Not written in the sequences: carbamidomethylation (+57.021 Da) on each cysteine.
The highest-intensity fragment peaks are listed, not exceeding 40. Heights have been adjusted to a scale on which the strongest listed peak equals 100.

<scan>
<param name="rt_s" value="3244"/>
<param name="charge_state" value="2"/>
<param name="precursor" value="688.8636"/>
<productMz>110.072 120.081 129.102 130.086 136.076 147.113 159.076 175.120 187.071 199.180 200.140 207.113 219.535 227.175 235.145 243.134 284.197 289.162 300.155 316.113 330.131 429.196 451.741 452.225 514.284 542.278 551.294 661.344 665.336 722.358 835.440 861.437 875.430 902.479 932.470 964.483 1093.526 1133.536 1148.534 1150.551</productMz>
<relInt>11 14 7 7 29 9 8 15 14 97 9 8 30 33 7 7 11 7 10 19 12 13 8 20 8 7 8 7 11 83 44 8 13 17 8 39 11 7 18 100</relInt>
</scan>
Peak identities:
ion	m/z
y1	175.12
y2	289.16
y3	452.23
y4	551.29
y5	665.34
y6	722.36
y7	835.44
y8	964.48
y9	1093.53
y10	1150.55
b2	227.18
b3	284.20
b5	542.28
a2	199.18
a5	514.28
internal GE-CO	159.08
internal GE	187.07
internal EI	243.13
internal LGE	300.16
internal GEE	316.11
internal LGEE	429.20
imm(Y)	136.08
Best candidate: LLGEEIGNVYNR
Confidence in the match: very strong, 99%
PTMs: none | Calculated monoisotopic mass: 1375.7096 Da | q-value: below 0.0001 | Taxon: Drosophila melanogaster | Neutral mass: 1375.713 Da

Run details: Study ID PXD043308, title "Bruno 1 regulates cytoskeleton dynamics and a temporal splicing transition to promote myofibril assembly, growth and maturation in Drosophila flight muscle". The origin of the sample is Drosophila melanogaster. Sample details: material: flight muscle. Proteolysis: trypsin. Precursors were fragmented using HCD; instrument: Q Exactive HF.